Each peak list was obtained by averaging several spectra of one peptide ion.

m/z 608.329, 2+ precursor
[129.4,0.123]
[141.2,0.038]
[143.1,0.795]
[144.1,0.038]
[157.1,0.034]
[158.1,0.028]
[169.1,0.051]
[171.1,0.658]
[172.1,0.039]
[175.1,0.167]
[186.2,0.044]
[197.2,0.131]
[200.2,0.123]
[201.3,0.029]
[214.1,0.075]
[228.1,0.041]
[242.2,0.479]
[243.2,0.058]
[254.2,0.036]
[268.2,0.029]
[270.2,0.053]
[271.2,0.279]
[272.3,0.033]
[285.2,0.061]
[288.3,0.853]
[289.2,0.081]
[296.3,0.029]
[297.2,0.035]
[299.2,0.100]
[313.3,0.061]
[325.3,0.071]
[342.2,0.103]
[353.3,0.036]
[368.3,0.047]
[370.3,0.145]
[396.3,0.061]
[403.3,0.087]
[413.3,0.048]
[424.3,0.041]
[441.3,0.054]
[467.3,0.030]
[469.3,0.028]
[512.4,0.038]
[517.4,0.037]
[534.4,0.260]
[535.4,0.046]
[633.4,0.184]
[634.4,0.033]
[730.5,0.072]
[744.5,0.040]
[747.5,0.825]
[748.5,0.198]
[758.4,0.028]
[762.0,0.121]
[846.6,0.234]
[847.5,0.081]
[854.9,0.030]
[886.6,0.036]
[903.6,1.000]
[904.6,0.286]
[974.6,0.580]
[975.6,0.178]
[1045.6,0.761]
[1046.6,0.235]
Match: AVAAGVNVMDLR
Probability: 99%
Calculated mass: 1214.6441 Da | Matched intensity: 84%
Explained peaks: {"143.1": "a(2)+", "157.1": "y(1)-H2O+", "171.1": "b(2)+", "175.1": "y(1)+", "242.2": "b(3)+", "270.2": "y(2)-H2O+", "271.2": "y(2)-NH3+", "285.2": "a(4)+", "288.3": "y(2)+", "313.3": "b(4)+", "342.2": "a(5)+", "370.3": "b(5)+", "403.3": "y(3)+", "441.3": "a(6)+", "469.3": "b(6)+", "517.4": "y(4)-NH3+", "534.4": "y(4)+", "535.4": "y(4)+ iso1", "633.4": "y(5)+", "634.4": "y(5)+ iso1", "730.5": "y(6)-NH3+", "747.5": "y(6)+", "748.5": "y(6)+ iso1", "846.6": "y(7)+", "847.5": "y(7)+ iso1", "886.6": "y(8)-NH3+", "903.6": "y(8)+", "904.6": "y(8)+ iso1", "974.6": "y(9)+", "975.6": "y(9)+ iso1", "1045.6": "y(10)+", "1046.6": "y(10)+ iso1"}

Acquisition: The sample was sourced from Zea mays. How were the ions fragmented? By HCD. Fragments were measured at unit resolution, so match them within 0.5 m/z.